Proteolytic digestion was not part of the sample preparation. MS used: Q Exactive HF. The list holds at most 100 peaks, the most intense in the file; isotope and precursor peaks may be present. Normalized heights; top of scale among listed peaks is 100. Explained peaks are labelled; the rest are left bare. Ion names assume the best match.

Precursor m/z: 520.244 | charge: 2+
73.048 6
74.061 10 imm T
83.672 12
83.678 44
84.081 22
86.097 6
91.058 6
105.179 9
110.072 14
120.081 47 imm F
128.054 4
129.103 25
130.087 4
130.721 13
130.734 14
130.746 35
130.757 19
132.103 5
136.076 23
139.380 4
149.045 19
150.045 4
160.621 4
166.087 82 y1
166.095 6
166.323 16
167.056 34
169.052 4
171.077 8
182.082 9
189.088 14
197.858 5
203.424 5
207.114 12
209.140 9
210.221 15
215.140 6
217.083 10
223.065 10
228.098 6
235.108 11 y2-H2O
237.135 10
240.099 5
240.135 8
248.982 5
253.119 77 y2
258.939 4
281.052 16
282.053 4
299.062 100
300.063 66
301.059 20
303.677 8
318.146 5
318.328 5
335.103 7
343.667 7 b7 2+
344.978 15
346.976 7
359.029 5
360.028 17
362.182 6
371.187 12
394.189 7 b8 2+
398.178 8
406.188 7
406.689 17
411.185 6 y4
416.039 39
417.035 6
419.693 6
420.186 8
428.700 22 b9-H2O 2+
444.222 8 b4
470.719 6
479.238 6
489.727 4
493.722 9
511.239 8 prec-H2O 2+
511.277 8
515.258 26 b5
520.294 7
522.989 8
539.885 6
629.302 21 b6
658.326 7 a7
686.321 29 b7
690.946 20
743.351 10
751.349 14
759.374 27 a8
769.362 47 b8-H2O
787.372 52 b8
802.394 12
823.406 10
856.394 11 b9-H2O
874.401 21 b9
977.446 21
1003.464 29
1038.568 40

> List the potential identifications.
1. RETGANGTSF, probability 99%

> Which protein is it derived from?
Peregrin (BRPF1, P55201), residues 427 to 436.

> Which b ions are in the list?
b4, b5, b6, b7, b8 and b9.

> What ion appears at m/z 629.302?
The ion at m/z 629.302 is b6, corresponding to the first 6 residues (RETGAN), charge 1+.